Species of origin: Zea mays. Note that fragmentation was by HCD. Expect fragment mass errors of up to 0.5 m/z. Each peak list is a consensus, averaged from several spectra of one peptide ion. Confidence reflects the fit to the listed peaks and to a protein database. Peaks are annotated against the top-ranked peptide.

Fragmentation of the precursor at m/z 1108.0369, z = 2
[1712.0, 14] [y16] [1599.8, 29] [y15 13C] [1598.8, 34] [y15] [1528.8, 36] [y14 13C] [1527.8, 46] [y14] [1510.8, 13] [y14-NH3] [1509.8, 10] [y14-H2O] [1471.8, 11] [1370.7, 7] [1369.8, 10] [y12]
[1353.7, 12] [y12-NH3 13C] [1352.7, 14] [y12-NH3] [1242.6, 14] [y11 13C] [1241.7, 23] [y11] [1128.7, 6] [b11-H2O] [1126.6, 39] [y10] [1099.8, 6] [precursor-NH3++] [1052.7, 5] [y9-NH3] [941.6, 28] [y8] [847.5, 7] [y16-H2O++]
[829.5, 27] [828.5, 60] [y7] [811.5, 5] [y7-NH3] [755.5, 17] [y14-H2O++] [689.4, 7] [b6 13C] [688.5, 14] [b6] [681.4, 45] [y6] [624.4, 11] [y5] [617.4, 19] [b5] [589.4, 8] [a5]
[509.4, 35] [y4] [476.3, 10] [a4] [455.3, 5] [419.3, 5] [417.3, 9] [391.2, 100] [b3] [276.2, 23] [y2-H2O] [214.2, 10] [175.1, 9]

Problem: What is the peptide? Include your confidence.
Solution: DFQILAGTQDGQIFGDSQFK, confident, 99%

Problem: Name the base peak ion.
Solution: Ion b3 is the peak at m/z 391.2: the first 3 residues (DFQ), charge 1+.